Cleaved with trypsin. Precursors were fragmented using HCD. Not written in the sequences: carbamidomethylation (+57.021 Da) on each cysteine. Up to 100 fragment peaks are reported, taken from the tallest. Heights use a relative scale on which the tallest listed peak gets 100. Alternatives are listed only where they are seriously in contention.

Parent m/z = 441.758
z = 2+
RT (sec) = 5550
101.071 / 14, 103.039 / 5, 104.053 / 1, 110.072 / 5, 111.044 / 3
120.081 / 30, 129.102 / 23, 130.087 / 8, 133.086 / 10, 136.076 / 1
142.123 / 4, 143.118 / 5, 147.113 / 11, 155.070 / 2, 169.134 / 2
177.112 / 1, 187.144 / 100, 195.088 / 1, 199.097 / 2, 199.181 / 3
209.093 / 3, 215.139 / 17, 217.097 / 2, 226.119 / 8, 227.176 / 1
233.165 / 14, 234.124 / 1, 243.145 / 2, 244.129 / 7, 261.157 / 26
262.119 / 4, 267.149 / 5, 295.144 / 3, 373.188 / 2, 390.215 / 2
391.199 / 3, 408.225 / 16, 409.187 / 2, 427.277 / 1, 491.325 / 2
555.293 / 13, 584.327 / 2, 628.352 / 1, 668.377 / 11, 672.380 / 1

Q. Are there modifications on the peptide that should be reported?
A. No.

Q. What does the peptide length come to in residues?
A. Its length is 7 residues.

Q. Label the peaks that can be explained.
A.
- y1, 147.11
- y2, 261.16
- y3, 408.23
- y4, 555.29
- y5, 668.38
- b2, 215.14
- y1-H2O, 129.10
- y1-NH3, 130.09
- y2-H2O, 243.15
- y2-NH3, 244.13
- y3-H2O, 390.22
- y3-NH3, 391.20
- a2, 187.14
- LL-CO internal, 199.18
- LL internal, 227.18
- FN-CO internal, 234.12
- FN internal, 262.12
- FF-CO internal, 267.15
- FF internal, 295.14
- FFN internal, 409.19
- imm. F, 120.08

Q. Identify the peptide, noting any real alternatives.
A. {"TLLFFNK": "very high"}